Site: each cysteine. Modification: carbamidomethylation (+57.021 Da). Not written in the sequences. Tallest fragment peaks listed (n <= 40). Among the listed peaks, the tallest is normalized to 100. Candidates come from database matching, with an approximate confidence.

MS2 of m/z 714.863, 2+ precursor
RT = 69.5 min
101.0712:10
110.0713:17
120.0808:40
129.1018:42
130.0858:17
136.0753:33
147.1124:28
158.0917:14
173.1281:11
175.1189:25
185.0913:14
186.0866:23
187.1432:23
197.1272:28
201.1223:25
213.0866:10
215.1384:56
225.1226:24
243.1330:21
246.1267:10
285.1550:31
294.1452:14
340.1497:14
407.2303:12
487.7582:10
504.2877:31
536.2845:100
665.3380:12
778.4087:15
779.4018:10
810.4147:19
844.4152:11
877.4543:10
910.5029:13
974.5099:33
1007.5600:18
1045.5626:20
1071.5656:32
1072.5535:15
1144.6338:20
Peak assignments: 147.1124 -> y1 +K | 294.1452 -> y2 +M(+15.99) | 407.2303 -> y3 +L | 877.4543 -> y7 | 974.5099 -> y8 +P | 487.7582 -> y8 2+ | 1071.5656 -> y9 +P | 536.2845 -> y9 2+ | 243.1330 -> b2 +EL | 129.1018 -> y1-H2O | 130.0858 -> y1-NH3 | 1007.5600 -> y9-CH4SO | 504.2877 -> y9-CH4SO 2+ | 225.1226 -> b2-H2O | 340.1497 -> b3-H2O | 215.1384 -> a2 | 158.0917 -> internal NA-CO | 185.0913 -> internal DP-CO | 186.0866 -> internal NA | 213.0866 -> internal DP | 665.3380 -> internal PPNAWV
Top candidate: ELDPPNAWVLM(+15.99)K
Reliability: 99%
PTMs: oxidation on M11; Share of listed intensity explained: 59%; Bonds covered: 7 of 11; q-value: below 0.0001; Observed mass: 1427.711 Da; Order taken from the database: E1-L2, N6-V9

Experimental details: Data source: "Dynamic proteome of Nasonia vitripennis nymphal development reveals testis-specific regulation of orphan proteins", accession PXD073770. Species of origin: Nasonia vitripennis. Cleaved with trypsin. The measurements were made on Q Exactive HF.